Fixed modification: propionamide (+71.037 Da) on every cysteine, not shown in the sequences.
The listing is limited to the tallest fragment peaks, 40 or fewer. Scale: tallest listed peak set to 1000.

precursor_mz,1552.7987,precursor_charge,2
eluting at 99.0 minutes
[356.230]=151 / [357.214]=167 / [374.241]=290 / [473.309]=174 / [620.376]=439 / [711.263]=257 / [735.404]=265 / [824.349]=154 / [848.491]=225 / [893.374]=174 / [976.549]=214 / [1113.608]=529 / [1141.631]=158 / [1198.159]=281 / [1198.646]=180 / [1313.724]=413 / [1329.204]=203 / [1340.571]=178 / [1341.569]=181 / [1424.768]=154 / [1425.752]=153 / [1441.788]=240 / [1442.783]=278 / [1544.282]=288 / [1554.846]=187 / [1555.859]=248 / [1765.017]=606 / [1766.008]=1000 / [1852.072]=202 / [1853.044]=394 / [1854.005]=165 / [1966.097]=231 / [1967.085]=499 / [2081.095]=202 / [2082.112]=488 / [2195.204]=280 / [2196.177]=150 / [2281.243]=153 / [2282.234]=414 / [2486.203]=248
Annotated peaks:
  1766.008 y(15) iso1
  1765.017 y(15)
  1113.608 y(9)
  1967.085 y(17) iso1
  2082.112 y(18) iso1
  620.376 y(5)
  1313.724 y(11)
  374.241 y(3)
  1544.282 precursor-NH3(2+)
  1442.783 y(12) iso1
  735.404 y(6)
  711.263 b(6)
  1555.859 y(13) iso1
  1441.788 y(12)
  1966.097 y(17)
  848.491 y(7)
  976.549 y(8)
  2081.095 y(18)
  1554.846 y(13)
  1341.569 b(12) iso1
  1340.571 b(12)
  473.309 y(4)
  893.374 b(8)-H2O
  357.214 y(3)-NH3
  1424.768 y(12)-NH3
  824.349 b(7)
  2281.243 y(20)
  356.230 y(3)-H2O
Likeliest peptide: MTTDFDLSLDNSPLLQSIHQLDFVQVK
Confidence: 0.99
Mods: none; Chemical formula: C138H218N34O45S; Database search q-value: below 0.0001; Organism: Homo sapiens; Measured neutral mass: 3103.583 Da

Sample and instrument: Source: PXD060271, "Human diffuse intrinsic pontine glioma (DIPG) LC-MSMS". In terms of species, the sample is from Homo sapiens. Proteolytic enzyme: trypsin. Acquisition details: instrument Q Exactive HF, fragmentation HCD.